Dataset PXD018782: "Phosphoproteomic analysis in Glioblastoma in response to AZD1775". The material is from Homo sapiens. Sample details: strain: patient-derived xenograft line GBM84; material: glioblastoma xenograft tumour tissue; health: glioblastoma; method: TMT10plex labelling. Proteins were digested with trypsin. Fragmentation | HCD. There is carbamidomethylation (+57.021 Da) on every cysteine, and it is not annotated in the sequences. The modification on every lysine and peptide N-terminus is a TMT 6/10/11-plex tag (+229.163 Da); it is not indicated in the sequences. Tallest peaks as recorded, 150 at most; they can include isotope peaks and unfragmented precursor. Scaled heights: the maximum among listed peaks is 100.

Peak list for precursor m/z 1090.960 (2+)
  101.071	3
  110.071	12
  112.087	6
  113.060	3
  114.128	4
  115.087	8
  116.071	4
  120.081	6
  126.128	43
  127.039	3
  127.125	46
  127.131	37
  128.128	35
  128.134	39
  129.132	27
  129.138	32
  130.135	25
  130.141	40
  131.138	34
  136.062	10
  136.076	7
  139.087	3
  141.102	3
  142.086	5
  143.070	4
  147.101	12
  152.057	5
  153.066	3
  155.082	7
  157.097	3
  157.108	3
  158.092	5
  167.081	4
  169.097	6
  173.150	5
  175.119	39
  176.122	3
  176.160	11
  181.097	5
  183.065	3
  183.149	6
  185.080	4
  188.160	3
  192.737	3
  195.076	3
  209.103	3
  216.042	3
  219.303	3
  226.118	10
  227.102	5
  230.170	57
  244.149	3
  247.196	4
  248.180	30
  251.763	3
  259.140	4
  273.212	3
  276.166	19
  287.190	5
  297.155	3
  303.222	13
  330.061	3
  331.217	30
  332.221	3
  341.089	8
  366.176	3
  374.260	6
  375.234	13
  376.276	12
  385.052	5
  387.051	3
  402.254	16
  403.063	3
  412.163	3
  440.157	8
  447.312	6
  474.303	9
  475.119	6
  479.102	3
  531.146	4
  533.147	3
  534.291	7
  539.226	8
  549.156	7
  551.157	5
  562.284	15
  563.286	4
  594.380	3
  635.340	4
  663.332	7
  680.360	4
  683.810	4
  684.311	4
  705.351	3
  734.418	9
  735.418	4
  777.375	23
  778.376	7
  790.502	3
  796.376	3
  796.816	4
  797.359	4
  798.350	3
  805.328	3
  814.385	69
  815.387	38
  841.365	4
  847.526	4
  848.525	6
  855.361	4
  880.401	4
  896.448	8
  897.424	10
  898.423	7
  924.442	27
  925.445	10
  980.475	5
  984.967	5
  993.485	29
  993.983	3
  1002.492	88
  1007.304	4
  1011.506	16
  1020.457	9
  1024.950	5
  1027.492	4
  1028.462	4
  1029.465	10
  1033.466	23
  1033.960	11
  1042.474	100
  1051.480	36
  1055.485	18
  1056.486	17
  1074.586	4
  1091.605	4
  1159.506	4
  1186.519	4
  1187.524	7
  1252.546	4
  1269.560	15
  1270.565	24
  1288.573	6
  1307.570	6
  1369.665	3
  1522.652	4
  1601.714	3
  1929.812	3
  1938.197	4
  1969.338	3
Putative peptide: TACTNFMMT[Phospho]PY[Phospho]VVTR
Probability: 0.99
Modified residues: phosphorylation on T9 and phosphorylation on Y11 | Elemental formula: C85[13C]4H144N21[15N]O31P2S3 | Calculated mass: 2179.9110 Da | Bonds covered: 13 of 14 | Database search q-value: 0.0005
Identified fragments:
immonium R-NH3	112.087
immonium F	120.081
tag reporter	126.128
tag reporter	127.125
tag reporter	127.131
tag reporter	128.128
tag reporter	128.134
tag reporter	129.132
tag reporter	129.138
tag reporter	130.135
tag reporter	130.141
tag reporter	131.138
immonium Y	136.076
y1-H2O	157.108
y1-NH3	158.092
y1	175.119
y1 13C	176.122
immonium Y(ph)	216.042
intact tag	230.170
y2-NH3	259.140
y2	276.166
a1	303.222
b1	331.217
b1 13C	332.221
a2	374.260
y3	375.234
b2	402.254
int. PY[Phospho]V	440.157
y4	474.303
a3	534.291
int. PY[Phospho]VV	539.226
b3	562.284
b3 13C	563.286
a4	635.340
b4	663.332
b5	777.375
b5 13C	778.376
y6-H2O	796.376
y6-NH3	797.359
y6	814.385
y6 13C	815.387
a6	896.448
y7-H3PO4	897.424
y7-H3PO4 13C	898.423
b6	924.442
b6 13C	925.445
a7	1027.492
y8-H3PO4	1028.462
b7	1055.485
b7 13C	1056.486
y9-H3PO4	1159.506
b8	1186.519
b9-H3PO4	1269.560
b9-H3PO4 13C	1270.565